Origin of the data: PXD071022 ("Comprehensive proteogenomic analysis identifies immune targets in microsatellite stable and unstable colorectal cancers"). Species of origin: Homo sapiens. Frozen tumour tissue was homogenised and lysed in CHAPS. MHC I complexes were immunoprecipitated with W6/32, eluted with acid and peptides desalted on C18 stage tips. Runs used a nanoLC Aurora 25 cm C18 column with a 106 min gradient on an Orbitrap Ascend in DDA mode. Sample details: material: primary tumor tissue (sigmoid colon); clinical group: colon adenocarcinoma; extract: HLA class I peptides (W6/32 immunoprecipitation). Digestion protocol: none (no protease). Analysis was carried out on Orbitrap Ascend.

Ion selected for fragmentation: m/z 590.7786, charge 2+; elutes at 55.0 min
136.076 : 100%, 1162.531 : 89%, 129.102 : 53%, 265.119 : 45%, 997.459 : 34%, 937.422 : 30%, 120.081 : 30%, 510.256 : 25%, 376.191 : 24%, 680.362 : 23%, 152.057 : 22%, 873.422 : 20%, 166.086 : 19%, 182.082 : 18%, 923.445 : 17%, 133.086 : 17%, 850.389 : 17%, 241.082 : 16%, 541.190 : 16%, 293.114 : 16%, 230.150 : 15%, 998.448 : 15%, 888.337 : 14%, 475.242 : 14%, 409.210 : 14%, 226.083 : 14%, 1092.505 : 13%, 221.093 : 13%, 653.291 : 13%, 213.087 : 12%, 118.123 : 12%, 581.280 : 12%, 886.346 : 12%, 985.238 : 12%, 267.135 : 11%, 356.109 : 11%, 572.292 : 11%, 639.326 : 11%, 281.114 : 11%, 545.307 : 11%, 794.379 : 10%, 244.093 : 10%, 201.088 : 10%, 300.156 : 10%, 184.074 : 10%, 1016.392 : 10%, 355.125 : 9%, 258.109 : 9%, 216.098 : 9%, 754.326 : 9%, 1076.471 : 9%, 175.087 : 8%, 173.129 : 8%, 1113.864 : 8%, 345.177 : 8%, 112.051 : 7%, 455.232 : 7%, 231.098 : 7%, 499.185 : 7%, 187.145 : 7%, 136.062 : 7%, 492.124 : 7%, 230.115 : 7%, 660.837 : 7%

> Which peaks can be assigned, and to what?
166.086: y(1) | 281.114: y(2) | 409.210: y(3) | 510.256: y(4) | 680.362: y(6) | 923.445: y(8) | 258.109: b(2) | 241.082: b(2)-NH3 | 355.125: b(3)-H2O | 356.109: b(3)-NH3 | 541.190: b(5)-NH3 | 653.291: b(6)-H2O | 997.459: b(9)-H2O | 998.448: b(9)-NH3 | 230.115: a(2) | 345.177: TKD internal | 120.081: imm F

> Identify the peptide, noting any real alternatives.
QEDQGLTKDF
Posterior probability: 99%